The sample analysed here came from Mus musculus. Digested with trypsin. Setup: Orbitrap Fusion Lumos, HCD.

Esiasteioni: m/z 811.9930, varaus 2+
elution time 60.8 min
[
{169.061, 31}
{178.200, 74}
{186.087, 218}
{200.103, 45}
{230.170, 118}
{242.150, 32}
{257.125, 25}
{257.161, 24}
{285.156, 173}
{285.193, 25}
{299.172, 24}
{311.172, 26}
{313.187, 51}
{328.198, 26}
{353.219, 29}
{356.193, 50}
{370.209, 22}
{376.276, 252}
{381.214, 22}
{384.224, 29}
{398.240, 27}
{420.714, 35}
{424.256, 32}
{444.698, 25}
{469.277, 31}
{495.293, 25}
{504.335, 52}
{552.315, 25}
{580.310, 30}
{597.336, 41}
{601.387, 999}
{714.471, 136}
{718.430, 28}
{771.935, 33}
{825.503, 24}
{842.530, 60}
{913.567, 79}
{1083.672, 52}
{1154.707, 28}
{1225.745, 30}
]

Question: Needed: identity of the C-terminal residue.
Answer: Lysine, K.

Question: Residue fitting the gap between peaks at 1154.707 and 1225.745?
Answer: The match is alanine (A): gap 71.038, residue mass 71.037.

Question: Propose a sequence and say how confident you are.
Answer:
1. ANVIAAGLAQIPQK(+229.16) - 0.99

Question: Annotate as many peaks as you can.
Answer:
b2-NH3	169.061
b2	186.087
internal AQ	200.103
whole tag	230.170
internal QI	242.150
a3	257.161
b3	285.156
internal LAQ	313.187
internal GLAQ	370.209
y1	376.276
b4-NH3	381.214
b4	398.240
b5	469.277
y2	504.335
b7-NH3	580.310
b7	597.336
y3	601.387
y4	714.471
y5-NH3	825.503
y5	842.530
y6	913.567
y8	1083.672
y9	1154.707
y10	1225.745

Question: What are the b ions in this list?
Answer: b2, b3, b4, b5 and b7.